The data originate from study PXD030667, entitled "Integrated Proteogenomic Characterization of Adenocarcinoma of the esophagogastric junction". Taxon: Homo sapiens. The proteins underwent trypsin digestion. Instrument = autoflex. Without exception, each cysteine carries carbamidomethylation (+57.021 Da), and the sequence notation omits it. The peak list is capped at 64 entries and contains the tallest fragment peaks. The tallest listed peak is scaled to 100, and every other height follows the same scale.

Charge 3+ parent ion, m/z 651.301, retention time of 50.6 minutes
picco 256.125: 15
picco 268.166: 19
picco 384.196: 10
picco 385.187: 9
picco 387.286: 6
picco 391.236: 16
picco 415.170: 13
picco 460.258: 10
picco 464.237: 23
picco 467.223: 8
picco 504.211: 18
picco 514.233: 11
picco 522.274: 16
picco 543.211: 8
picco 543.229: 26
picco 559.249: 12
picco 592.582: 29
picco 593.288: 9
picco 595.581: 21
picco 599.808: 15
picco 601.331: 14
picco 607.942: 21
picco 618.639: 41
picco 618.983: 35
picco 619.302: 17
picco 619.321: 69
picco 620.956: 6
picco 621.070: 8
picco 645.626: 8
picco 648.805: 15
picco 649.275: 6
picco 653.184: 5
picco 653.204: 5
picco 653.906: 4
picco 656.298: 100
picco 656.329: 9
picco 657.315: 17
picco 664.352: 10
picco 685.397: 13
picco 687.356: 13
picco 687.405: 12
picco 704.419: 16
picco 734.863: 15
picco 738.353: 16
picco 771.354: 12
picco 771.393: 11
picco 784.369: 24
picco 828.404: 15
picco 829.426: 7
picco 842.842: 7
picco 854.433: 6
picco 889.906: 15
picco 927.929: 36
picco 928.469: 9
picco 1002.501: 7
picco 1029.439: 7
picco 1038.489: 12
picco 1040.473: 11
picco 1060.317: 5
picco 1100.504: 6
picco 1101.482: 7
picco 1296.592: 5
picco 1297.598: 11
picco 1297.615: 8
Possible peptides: {"PGEQMIPVADMPKS(ph)PFK": 0.99}
Formula: C84H135N20O27PS2
Theoretical neutral mass: 1950.8985 Da
Intensity explained: 37%
Bond coverage: 7 of 16
From protein: Lysine-specific demethylase RSBN1L (RSBN1L, Q6PCB5)
Residues: 523-539
Taxon: Homo sapiens
Neutral mass: 1950.881 Da
Order not fixed by the main ion series: G2-M5, P7-V8, M11-S14, P15-K17
Fragment matches: 391.24 = y3; 1029.44 = y8; 1100.50 = y9; 1296.59 = y11; 648.81 = y11++; 927.93 = y16++; 543.23 = b5; 656.30 = b6; 1038.49 = b10; 460.26 = y4-H3PO4; 685.40 = y6-H3PO4; 1002.50 = y9-H3PO4; 599.81 = y11-H3PO4++; 256.13 = a3; 618.64 = precursor-H3PO4+++; 645.63 = precursor-NH3+++; 268.17 = internal PVA; 514.23 = internal PVADM